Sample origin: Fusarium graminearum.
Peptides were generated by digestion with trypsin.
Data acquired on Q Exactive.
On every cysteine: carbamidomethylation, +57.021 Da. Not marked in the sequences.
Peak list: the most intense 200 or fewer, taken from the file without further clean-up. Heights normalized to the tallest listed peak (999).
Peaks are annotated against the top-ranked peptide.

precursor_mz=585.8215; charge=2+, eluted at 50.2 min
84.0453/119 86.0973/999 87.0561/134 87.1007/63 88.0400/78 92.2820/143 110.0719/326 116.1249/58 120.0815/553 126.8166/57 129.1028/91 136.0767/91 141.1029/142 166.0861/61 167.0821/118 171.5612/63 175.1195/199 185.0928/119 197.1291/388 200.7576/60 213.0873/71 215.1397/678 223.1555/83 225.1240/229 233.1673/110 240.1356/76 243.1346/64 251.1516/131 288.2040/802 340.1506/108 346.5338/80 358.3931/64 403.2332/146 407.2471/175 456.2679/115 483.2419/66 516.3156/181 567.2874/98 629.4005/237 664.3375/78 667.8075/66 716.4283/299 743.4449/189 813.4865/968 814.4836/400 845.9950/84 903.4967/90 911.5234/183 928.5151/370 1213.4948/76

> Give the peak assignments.
ion	m/z
E-H2O immonium	84.0453
L/I immonium	86.0973
L/I immonium M+1	87.1007
D immonium	88.0400
internal PS-H2O	167.0821
y_1	175.1195
internal PS	185.0928
internal DP	213.0873
a_2	215.1397
b_2-H2O	225.1240
b_2	243.1346
y_2	288.2040
b_3-H2O	340.1506
y_3	403.2332
y_7 2+	407.2471
y_4	516.3156
y_5	629.4005
y_6	716.4283
y_7	813.4865
y_7 M+1	814.4836
y_8	928.5151

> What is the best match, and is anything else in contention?
EIDPSLLDLR (99%)

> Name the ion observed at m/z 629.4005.
It is y_5 at m/z 629.4005: the last 5 residues (LLDLR), charge 1+.

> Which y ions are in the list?
y1, y2, y3, y4, y5, y6, y7 and y8.